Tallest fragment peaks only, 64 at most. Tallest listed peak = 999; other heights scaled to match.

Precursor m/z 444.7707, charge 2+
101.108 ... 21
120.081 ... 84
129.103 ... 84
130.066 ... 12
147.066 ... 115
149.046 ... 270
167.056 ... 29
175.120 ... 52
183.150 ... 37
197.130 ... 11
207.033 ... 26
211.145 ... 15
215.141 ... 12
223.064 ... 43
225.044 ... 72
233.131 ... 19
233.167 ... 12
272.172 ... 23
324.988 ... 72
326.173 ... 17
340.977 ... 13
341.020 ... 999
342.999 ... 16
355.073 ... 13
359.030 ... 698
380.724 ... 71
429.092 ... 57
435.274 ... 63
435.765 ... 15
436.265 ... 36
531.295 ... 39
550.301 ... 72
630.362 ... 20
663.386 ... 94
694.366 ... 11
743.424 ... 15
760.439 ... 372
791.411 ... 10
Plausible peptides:
#1 KPLDFLR	very strong
Modifications: none; Calculated mass: 887.5229 Da; Precursor mass error: +4.5 ppm; Bonds covered: 5 of 6; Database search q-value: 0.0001; Precursor neutral mass: 887.527 Da; Order taken from the database: F5-L6
Peak identities: 760.439: y6 | 663.386: y5 | 120.081: imm. F | 550.301: y4 | 380.724: y6++ | 435.274: y3 | 175.120: y1 | 101.108: a1 | 326.173: int. PLD | 435.765: precursor-H2O++

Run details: Taxon: Saccharomyces cerevisiae. Sample details: material: mitochondria; genotype: wild type; method: Orbitrap Exploris 480, DDA positive mode. Protease: trypsin. The peptide ions were fragmented by HCD.